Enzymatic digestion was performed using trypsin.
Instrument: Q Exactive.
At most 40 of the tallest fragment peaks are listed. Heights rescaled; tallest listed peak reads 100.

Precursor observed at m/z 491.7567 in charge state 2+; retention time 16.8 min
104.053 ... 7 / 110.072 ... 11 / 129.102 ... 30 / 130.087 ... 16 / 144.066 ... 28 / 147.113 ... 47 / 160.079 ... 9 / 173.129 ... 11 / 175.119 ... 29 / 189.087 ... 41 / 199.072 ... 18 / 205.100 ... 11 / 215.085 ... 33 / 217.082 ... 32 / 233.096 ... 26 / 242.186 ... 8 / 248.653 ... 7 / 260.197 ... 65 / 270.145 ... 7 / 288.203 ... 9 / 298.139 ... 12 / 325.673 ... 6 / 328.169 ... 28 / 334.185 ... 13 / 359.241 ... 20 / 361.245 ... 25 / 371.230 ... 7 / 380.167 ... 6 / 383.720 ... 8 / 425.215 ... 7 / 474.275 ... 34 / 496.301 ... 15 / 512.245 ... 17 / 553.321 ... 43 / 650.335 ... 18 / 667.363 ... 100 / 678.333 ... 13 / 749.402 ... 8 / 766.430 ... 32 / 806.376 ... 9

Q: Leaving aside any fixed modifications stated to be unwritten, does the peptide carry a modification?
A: No, none to report.

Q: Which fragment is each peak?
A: 175.119 = y1; 288.203 = y2; 359.241 = y3; 496.301 = y4; 248.653 = y4++; 553.321 = y5; 667.363 = y6; 334.185 = y6++; 766.430 = y7; 383.720 = y7++; 217.082 = b2; 650.335 = y6-NH3; 325.673 = y6-NH3++; 749.402 = y7-NH3; 199.072 = b2-H2O; 298.139 = b3-H2O; 189.087 = a2; 380.167 = internal-NGHA; 110.072 = Imm-H

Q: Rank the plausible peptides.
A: {"DTVNGHALR": "99%"}